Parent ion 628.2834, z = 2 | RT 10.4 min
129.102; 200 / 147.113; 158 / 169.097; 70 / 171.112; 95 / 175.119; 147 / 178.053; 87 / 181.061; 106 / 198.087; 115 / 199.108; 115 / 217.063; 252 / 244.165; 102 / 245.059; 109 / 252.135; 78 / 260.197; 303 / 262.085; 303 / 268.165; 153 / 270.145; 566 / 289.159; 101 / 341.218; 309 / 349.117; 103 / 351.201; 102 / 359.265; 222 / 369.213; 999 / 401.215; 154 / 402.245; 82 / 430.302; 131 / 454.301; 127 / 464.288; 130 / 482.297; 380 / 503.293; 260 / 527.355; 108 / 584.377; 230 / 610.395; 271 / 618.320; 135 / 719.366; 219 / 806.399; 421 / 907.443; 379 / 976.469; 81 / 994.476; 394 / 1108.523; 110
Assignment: M(+15.99)NSTSTDTLGGR, probability 0.99
Chemical formula: C47H82N16O22S
Theoretical neutral mass: 1254.5510 Da
Mass error: +1.0 ppm
Share of listed intensity explained: 35%
Bond coverage: 10 of 11
Neutral mass: 1254.552 Da
Peak assignments:
806.40  y8
994.48  y10
907.44  y9
262.09  b2
503.29  y5
719.37  y7
175.12  y1
618.32  y6
198.09  b2-CH4SO
1108.52  y11
245.06  b2-NH3
349.12  b3
289.16  y3
402.25  y4
976.47  y10-H2O

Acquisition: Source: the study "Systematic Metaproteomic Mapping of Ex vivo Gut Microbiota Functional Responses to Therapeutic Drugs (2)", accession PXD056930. The sample: organism: human gut metagenome; material: feces (ex vivo cultured gut microbiota). The digest was prepared with trypsin. Spectra were recorded on Orbitrap Exploris 480 using HCD fragmentation.